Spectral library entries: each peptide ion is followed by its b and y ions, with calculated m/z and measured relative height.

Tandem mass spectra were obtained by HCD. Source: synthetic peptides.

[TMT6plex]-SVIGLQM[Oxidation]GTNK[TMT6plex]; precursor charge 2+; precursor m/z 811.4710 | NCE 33
317.202 = 55% "b1"
376.276 = 34% "y1"
416.271 = 100% "b2"
490.319 = 27% "y2"
529.355 = 79% "b3"
586.376 = 42% "b4"
591.366 = 9% "y3"
603.839 = 3% "y9++"
648.388 = 36% "y4"
699.460 = 41% "b5"
795.423 = 13% "y5"
827.519 = 30% "b6"
923.482 = 8% "y6"
974.554 = 3% "b7"
1031.576 = 1% "b8"
1036.566 = 3% "y7"
1093.587 = 15% "y8"
1132.623 = 1% "b9"
1206.671 = 8% "y9"
1246.666 = 2% "b10"
1305.740 = 3% "y10"

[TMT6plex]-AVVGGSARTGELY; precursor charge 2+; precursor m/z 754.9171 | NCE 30
182.081 = 8% "y1"
295.165 = 16% "y2"
301.207 = 100% "b1"
400.276 = 92% "b2"
464.282 = 27% "b8++"
499.344 = 49% "b3"
514.806 = 5% "b9++"
543.317 = 5% "b10++"
556.366 = 12% "b4"
582.277 = 3% "y5"
607.838 = 91% "b11++"
613.387 = 12% "b5"
664.380 = 51% "b12++"
700.419 = 13% "b6"
738.378 = 4% "y6"
771.456 = 10% "b7"
809.415 = 4% "y7"
896.447 = 5% "y8"
953.469 = 8% "y9"
1010.490 = 52% "y10"
1109.559 = 52% "y11"
1208.627 = 32% "y12"

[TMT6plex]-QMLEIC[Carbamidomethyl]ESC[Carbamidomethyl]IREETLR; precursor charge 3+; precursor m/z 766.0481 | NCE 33
175.119 = 76% "y1"
288.203 = 6% "y2"
324.172 = 4% "y5++"
358.229 = 38% "b1"
389.251 = 25% "y3"
489.269 = 36% "b2"
518.293 = 16% "y4"
582.296 = 47% "y9++"
602.353 = 31% "b3"
647.336 = 20% "y5"
731.396 = 100% "b4"
783.374 = 26% "y12++"
844.480 = 42% "b5"
847.895 = 7% "y13++"
904.438 = 25% "y14++"
954.447 = 21% "b13++"
969.958 = 40% "y15++"
1004.971 = 29% "b14++"
1061.513 = 38% "b15++"
1133.553 = 17% "b7"

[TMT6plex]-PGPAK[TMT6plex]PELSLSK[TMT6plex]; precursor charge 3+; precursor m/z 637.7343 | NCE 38
327.223 = 5% "b1"
376.276 = 36% "y1"
384.244 = 43% "b2"
455.300 = 100% "b5++"
463.308 = 55% "y2"
503.826 = 5% "b6++"
552.334 = 16% "b4"
568.347 = 86% "b7++"
576.392 = 25% "y3"
624.889 = 32% "b8++"
663.424 = 50% "y4"
668.405 = 36% "b9++"
680.434 = 32% "y8++"
715.953 = 7% "y9++"
724.948 = 16% "b10++"
764.479 = 36% "y10++"
768.464 = 7% "b11++"
776.508 = 34% "y5"
792.990 = 23% "y11++"
905.551 = 7% "y6"
909.592 = 9% "b5"
1002.603 = 68% "y7"
1584.973 = 2% "y11"

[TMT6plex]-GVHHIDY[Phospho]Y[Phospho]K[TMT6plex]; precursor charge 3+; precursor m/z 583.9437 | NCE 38
262.163 = 3% "b3++"
287.192 = 6% "b1"
330.693 = 40% "b4++"
376.276 = 26% "y1"
386.260 = 25% "b2"
387.235 = 3% "b5++"
444.748 = 12% "b6++"
489.185 = 4% "y4++"
523.319 = 100% "b3"
566.263 = 5% "b7++"
614.256 = 8% "y6++"
619.305 = 8% "y2"
660.378 = 14% "b4"
862.335 = 11% "y3"
888.489 = 3% "b6"
977.362 = 20% "y4"
1090.446 = 4% "y5"

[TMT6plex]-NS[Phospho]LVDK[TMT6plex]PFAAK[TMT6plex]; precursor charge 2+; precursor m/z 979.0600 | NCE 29
344.213 = 15% "b1"
376.276 = 43% "y1"
447.313 = 21% "y2"
511.211 = 9% "b2"
518.350 = 11% "y3"
560.368 = 53% "y6++"
723.364 = 12% "b4"
723.958 = 17% "y9++"
762.471 = 56% "y5"
791.426 = 8% "b10++"
838.391 = 60% "b5"
1119.729 = 100% "y6"
1195.649 = 14% "b6"
1234.756 = 24% "y7"
1333.824 = 11% "y8"
1446.908 = 18% "y9"

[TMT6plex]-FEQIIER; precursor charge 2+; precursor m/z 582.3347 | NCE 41
175.119 = 57% "y1"
304.162 = 9% "y2"
377.239 = 16% "b1"
417.246 = 7% "y3"
506.281 = 37% "b2"
530.330 = 6% "y4"
634.340 = 100% "b3"
658.388 = 17% "y5"
747.424 = 40% "b4"
787.431 = 14% "y6"
860.508 = 12% "b5"
989.551 = 13% "b6"

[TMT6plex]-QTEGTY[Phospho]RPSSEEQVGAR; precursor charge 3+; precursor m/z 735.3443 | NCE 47
175.119 = 100% "y1"
246.156 = 8% "y2"
303.178 = 25% "y3"
358.229 = 56% "b1"
402.246 = 18% "y4"
459.276 = 26% "b2"
530.305 = 27% "y5"
573.263 = 10% "b7++"
588.319 = 34% "b3"
645.341 = 28% "b4"
659.347 = 23% "y6"
665.306 = 6% "b9++"
746.388 = 23% "b5"
773.343 = 6% "b11++"
788.390 = 8% "y7"
837.864 = 9% "b12++"
875.422 = 25% "y8"
962.454 = 24% "y9"
1059.506 = 69% "y10"

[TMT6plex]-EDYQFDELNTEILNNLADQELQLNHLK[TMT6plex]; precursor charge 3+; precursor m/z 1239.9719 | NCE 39
313.713 = 2% "y3++"
359.213 = 10% "b1"
370.734 = 2% "y4++"
376.276 = 53% "y1"
427.276 = 2% "y5++"
474.240 = 44% "b2"
489.360 = 42% "y2"
547.848 = 4% "y7++"
626.419 = 46% "y3"
637.303 = 25% "b3"
740.462 = 43% "y4"
765.362 = 79% "b4"
769.430 = 3% "y11++"
853.546 = 25% "y5"
912.430 = 36% "b5"
981.604 = 14% "y6"
1027.457 = 79% "b6"
1094.688 = 15% "y7"
1156.500 = 100% "b7"
1223.731 = 11% "y8"
1269.584 = 53% "b8"
1351.790 = 9% "y9"
1383.627 = 25% "b9"
1466.816 = 10% "y10"
1484.674 = 5% "b10"
1537.854 = 14% "y11"
1613.717 = 25% "b11"
1726.801 = 7% "b12"
1764.981 = 3% "y13"
1879.023 = 4% "y14"